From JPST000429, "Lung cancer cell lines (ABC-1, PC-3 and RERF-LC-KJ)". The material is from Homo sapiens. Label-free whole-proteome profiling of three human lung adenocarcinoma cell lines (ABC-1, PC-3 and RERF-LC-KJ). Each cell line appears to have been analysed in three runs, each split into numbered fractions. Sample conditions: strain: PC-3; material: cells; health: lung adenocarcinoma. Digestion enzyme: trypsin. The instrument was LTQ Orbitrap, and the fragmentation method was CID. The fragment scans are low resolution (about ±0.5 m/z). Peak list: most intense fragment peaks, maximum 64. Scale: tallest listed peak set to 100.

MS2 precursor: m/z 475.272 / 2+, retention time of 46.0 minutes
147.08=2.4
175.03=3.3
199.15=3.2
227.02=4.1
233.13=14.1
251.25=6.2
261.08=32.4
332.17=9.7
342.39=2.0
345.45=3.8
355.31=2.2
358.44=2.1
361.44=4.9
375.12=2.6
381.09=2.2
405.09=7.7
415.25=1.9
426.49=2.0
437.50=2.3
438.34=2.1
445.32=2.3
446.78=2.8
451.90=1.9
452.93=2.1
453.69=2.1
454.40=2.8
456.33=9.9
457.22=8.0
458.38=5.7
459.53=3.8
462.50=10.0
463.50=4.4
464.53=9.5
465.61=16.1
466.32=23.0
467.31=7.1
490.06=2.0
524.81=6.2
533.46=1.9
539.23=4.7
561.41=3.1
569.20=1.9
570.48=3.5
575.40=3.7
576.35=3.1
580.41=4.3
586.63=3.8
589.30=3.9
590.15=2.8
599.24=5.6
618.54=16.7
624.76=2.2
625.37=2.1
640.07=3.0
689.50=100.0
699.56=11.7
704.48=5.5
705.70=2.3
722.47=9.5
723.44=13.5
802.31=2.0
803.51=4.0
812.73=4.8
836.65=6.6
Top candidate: FIGASLDVK [leaning]; or ILINDAYK [doubtful]
Identified fragments for the first candidate:
ion	m/z
y1	147.08
a2	233.13
b2	261.08
y4-18	456.33
parent-18^2	466.32
b6	589.30
y7	689.50
b7	704.48
b8	803.51